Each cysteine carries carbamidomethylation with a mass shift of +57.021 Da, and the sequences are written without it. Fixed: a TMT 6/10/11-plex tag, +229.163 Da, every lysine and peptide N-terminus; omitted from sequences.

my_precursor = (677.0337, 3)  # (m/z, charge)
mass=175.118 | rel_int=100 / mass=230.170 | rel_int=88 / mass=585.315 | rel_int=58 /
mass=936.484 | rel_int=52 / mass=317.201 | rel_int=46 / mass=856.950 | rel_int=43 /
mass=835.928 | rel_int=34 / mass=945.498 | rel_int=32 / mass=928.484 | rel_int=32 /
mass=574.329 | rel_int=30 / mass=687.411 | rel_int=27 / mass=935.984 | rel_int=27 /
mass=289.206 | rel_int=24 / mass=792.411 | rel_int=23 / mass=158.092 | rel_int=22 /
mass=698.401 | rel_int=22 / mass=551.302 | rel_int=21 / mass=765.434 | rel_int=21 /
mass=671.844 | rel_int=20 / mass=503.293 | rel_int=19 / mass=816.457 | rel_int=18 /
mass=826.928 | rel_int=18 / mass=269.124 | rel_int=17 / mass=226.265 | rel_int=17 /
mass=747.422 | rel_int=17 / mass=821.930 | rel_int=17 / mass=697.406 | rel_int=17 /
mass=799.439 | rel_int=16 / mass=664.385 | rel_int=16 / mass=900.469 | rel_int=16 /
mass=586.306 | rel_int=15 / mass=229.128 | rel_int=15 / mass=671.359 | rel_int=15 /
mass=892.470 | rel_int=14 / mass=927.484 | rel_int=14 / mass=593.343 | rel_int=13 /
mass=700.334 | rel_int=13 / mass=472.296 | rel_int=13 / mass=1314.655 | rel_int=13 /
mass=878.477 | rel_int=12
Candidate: SPGNLTEREELAGSLAR (confidence 99%)
Modifications: only the fixed ones
Chemical formula: C82[13C]4H146N25[15N]O30
Mass error: -0.5 ppm
Intensity explained: 73%
Cleavages seen: 13 of 16
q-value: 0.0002
Source protein: Sharpin (SHARPIN, Q9H0F6)
Residues: 165-181
Organism: Homo sapiens
Marked peaks: y1-NH3 (158.09); y1 (175.12); y2-NH3 (229.13); intact tag (230.17); internal-PGN (269.12); a1 (289.21); b1 (317.20); y5 (503.29); y10 2+ (551.30); y6 (574.33); b4 (585.32); parent-NH3 3+ (671.36); b10 2+ (671.84); y7 (687.41); b5 (698.40); b13 2+ (792.41); y8 (816.46); b14-H2O 2+ (826.93); b14 2+ (835.93); y16 2+ (856.95); b15 2+ (892.47); y9-H2O (927.48); b7 (928.48); y9 (945.50); y12-NH3 (1314.66)

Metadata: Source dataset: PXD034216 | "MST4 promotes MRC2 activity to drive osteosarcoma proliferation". The sample was obtained from Homo sapiens. The sample: strain: SaOS-2; material: osteosarcoma cells; tmt mix: MST4 overexpression and empty vector control, three replicates each. Cleavage enzyme: trypsin. Acquired on Orbitrap Fusion with HCD.